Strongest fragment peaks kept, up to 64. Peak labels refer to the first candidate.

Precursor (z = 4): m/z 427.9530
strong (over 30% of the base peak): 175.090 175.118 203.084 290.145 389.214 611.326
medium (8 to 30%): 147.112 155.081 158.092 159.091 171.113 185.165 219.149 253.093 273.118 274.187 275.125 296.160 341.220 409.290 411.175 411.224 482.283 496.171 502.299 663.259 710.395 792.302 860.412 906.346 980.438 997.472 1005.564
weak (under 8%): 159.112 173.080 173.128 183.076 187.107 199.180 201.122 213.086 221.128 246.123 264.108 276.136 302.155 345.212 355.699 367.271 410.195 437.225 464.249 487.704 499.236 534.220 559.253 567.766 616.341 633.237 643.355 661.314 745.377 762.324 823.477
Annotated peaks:
175.118: y1
290.145: y2
389.214: y3
502.299: y4
616.341: y5
745.377: y6
860.412: y7
997.472: y8
499.236: y8^2
567.766: y9^2
203.084: b2
302.155: b3
158.092: y1-NH3
273.118: y2-NH3
980.438: y8-NH3
559.253: y9-NH3^2
175.090: a2
159.112: internal-VS-CO
171.113: internal-AV
187.107: internal-VS
253.093: internal-HD
275.125: internal-HH
411.175: internal-SWH
159.091: imm. W
Assignment: MAVSWHHDENLVDR
Confidence: 99%
Other possibilities: none found
Modifications: none
Precursor mass error: +2.4 ppm
Backbone bonds with an ion: 11 of 13
Source protein: Alpha-ketoglutarate-dependent dioxygenase FTO (FTO, Q9C0B1)
Organism: Homo sapiens
Observed mass: 1707.783 Da
Order not shown by the fragments: M1-A2, S4-W5

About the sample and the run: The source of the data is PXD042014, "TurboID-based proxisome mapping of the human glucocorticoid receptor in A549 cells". The sample is from Homo sapiens. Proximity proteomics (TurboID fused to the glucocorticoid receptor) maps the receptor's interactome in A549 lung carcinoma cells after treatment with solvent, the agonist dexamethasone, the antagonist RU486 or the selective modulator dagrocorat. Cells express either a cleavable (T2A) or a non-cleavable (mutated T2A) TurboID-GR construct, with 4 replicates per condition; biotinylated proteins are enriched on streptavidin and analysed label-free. Experimental condition: strain: A549; material: cells; extract: streptavidin pull-down of biotinylated proteins. Peptides were generated by digestion with trypsin. The peptide ions were fragmented by HCD; the mass spectrometer was Q Exactive HF.